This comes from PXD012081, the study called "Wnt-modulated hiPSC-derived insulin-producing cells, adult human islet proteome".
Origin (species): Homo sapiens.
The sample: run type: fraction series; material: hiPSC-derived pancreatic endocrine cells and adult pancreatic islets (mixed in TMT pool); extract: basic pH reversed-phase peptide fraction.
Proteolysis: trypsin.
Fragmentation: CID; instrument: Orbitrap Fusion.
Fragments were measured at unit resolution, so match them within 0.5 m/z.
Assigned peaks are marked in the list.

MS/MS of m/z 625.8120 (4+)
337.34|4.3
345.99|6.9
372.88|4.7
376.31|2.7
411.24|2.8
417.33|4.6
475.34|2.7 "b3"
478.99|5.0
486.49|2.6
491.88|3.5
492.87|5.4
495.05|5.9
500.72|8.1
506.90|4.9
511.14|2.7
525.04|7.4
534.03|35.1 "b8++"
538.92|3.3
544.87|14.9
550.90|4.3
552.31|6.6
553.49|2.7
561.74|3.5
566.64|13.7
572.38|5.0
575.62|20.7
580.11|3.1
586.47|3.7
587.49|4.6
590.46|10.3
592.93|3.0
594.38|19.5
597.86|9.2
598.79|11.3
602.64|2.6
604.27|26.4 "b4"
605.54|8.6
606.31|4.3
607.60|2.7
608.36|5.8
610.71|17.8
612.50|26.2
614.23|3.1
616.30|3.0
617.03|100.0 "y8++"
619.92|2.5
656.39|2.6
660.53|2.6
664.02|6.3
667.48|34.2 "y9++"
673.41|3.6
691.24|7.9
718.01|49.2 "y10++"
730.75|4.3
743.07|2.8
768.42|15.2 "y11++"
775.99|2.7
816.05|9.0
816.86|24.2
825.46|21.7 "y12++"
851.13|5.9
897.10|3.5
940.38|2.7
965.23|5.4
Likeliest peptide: [+229.1629]-GSTESC[+57.0215]NTTTEDEDLK[+229.1629]VR, high, 99%
Molecular formula: C95[13C]8H172N26[15N]2O41S
Mass error: +1.0 ppm
Explained intensity: 43%
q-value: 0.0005
Source protein: Isoform 5 of Calcium/calmodulin-dependent protein kinase type II subunit gamma (CAMK2G, Q13555-5)
Protein positions: 378-395
Residues the ladder does not order: G1-T3, S5-C6, E11-R18